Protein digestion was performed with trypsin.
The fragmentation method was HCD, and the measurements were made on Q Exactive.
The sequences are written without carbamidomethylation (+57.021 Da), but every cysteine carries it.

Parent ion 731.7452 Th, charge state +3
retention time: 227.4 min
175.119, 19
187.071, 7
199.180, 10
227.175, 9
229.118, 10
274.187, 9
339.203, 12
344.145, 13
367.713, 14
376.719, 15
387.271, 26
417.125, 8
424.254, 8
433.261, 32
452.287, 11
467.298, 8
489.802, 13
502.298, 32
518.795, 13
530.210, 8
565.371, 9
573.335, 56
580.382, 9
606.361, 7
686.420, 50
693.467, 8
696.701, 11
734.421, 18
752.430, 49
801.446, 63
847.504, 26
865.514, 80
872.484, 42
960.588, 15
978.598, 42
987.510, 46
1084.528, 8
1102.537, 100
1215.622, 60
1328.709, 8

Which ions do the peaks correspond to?
m/z 175.119: y1
m/z 274.187: y2
m/z 387.271: y3
m/z 502.298: y4
m/z 573.335: y5
m/z 686.420: y6
m/z 801.446: y7
m/z 872.484: y8
m/z 987.510: y9
m/z 1102.537: y10
m/z 1215.622: y11
m/z 1328.709: y12
m/z 187.071: b2
m/z 752.430: b7
m/z 376.719: b7^2
m/z 865.514: b8
m/z 433.261: b8^2
m/z 978.598: b9
m/z 489.802: b9^2
m/z 1084.528: y10-H2O
m/z 606.361: b6-H2O
m/z 734.421: b7-H2O
m/z 367.713: b7-H2O^2
m/z 847.504: b8-H2O
m/z 424.254: b8-H2O^2
m/z 960.588: b9-H2O
m/z 199.180: int LL-CO
m/z 227.175: int LL
m/z 229.118: int LD
m/z 339.203: int PLQ
m/z 344.145: int LDD
m/z 417.125: int DDAD
m/z 452.287: int PLQL
m/z 467.298: int KPLQ
m/z 565.371: int PLQLL

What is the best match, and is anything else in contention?
#1 EGVKPLQLLLDDADLADLVR, probability 99%

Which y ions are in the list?
y1, y2, y3, y4, y5, y6, y7, y8, y9, y10, y11 and y12.

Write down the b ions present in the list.
b2, b7, b8 and b9.

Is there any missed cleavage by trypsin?
Missed sites: 0.